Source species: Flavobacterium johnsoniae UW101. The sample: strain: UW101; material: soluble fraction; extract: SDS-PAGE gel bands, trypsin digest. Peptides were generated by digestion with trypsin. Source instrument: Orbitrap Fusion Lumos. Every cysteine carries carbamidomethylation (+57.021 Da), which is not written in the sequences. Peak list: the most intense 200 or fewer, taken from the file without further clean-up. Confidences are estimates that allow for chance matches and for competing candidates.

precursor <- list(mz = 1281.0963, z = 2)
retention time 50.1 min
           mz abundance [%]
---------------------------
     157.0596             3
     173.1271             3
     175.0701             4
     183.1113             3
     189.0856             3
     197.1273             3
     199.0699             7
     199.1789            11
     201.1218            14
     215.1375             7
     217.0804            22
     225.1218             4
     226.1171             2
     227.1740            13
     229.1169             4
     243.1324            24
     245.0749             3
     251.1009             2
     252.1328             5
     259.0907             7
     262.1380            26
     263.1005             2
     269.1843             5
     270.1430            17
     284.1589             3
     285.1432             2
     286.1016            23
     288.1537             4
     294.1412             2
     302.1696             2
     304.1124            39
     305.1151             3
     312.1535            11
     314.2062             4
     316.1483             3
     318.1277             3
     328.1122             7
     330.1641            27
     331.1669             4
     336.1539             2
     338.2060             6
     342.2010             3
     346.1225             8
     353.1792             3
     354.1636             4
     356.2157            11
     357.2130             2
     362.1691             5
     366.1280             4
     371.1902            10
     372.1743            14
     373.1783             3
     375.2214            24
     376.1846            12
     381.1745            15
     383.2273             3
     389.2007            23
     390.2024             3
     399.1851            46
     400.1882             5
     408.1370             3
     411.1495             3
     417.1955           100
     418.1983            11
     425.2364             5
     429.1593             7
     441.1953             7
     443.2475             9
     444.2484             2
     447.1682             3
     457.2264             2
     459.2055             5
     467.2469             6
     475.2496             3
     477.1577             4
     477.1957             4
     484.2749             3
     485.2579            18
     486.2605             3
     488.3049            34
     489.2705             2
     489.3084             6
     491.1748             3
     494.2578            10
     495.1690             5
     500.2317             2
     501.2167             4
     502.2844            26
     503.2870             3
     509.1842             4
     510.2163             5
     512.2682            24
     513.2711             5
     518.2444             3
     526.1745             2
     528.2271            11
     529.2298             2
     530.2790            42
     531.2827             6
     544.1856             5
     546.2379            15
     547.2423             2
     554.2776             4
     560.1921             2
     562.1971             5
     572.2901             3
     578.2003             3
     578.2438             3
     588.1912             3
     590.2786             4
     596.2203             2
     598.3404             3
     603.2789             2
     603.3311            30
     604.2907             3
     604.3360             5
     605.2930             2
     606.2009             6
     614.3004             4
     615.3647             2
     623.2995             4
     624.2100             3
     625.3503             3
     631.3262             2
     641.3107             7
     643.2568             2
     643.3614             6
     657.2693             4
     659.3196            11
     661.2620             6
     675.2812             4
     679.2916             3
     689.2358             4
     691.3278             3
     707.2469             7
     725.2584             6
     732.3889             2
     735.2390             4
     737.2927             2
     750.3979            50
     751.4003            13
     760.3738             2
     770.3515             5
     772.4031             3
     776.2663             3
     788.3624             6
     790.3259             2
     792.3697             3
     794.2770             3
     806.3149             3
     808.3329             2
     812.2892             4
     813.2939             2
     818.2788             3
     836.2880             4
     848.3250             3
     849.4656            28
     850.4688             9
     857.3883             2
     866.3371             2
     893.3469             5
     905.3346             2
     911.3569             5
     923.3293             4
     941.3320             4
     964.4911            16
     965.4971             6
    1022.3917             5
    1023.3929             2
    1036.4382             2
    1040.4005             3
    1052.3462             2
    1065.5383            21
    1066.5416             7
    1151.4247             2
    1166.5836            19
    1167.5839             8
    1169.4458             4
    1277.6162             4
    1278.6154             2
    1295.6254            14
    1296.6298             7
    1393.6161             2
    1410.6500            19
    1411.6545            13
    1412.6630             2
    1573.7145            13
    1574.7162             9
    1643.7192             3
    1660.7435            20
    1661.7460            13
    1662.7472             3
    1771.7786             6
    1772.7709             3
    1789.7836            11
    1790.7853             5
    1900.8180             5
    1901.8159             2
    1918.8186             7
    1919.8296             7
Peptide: ISSEIIEESYDETTDVFDLLDK
Chance of being right: 0.99
Alternatives: none found
Modifications: none
Chemical formula: C112H173N23O45
Precursor mass error: -6.8 ppm
Bonds covered: 19 of 21
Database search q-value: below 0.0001
Organism: Flavobacterium johnsoniae
Stretches of unproven order: I1-S2, D21-K22
Fragment assignments: 157.0596: internal SS-H2O, 173.1271: a2, 175.0701: internal SS, 183.1113: b2-H2O, 189.0856: internal SE-CO, 199.0699: internal SE-H2O, 199.1789: internal II-CO, 201.1218: b2, 215.1375: internal EI-CO, 217.0804: internal SE, 225.1218: internal EI-H2O, 227.1740: internal II, 229.1169: internal DL, 243.1324: internal EI, 245.0749: internal DE, 251.1009: internal SY, 259.0907: internal EE, 262.1380: y2, 263.1005: internal FD, 270.1430: b3-H2O, 286.1016: internal SSE-H2O, 288.1537: b3, 304.1124: internal SSE, 305.1151: internal SSE 13C, 312.1535: internal SEI-H2O, 316.1483: internal TDV, 318.1277: internal TTD, 328.1122: internal EES-H2O, 330.1641: internal SEI, 331.1669: internal SEI 13C, 338.2060: internal EII-H2O, 342.2010: internal DLL, 346.1225: internal EES, 354.1636: internal IEE-H2O, 356.2157: internal EII, 357.2130: y3-H2O, 362.1691: internal DVF, 366.1280: internal SYD, 372.1743: internal IEE, 373.1783: internal IEE 13C, 375.2214: y3, 376.1846: internal FDL, 389.2007: a4, 390.2024: a4 13C, 399.1851: b4-H2O, 400.1882: b4-H2O 13C, 408.1370: internal YDE, 417.1955: b4, 418.1983: b4 13C, 443.2475: internal SEII, 444.2484: internal SEII 13C, 447.1682: internal DETT, 457.2264: internal DLLD, 459.2055: internal IEES, 475.2496: internal VFDL, 477.1957: internal DVFD, 485.2579: internal EIIE, 486.2605: internal EIIE 13C, 488.3049: y4, 489.2705: internal FDLL, 489.3084: y4 13C, 495.1690: internal ESYD, 502.2844: a5, 503.2870: a5 13C, 509.1842: internal EESY, 512.2682: b5-H2O, 513.2711: b5-H2O 13C, 530.2790: b5, 531.2827: b5 13C, 603.3311: y5, 604.3360: y5 13C, 615.3647: a6, 625.3503: b6-H2O, 643.3614: b6, 732.3889: y6-H2O, 750.3979: y6, 751.4003: y6 13C, 772.4031: b7, 849.4656: y7, 850.4688: y7 13C, 964.4911: y8, 965.4971: y8 13C, 1065.5383: y9, 1066.5416: y9 13C, 1166.5836: y10, 1167.5839: y10 13C, 1277.6162: y11-H2O, 1278.6154: y11-H2O 13C, 1295.6254: y11, 1296.6298: y11 13C, 1393.6161: y12-NH3, 1410.6500: y12, 1411.6545: y12 13C, 1412.6630: y12 13C2, 1573.7145: y13, 1574.7162: y13 13C, 1643.7192: y14-NH3, 1660.7435: y14, 1661.7460: y14 13C, 1662.7472: y14 13C2, 1771.7786: y15-H2O, 1772.7709: y15-H2O 13C, 1789.7836: y15, 1790.7853: y15 13C, 1900.8180: y16-H2O, 1901.8159: y16-H2O 13C, 1918.8186: y16, 1919.8296: y16 13C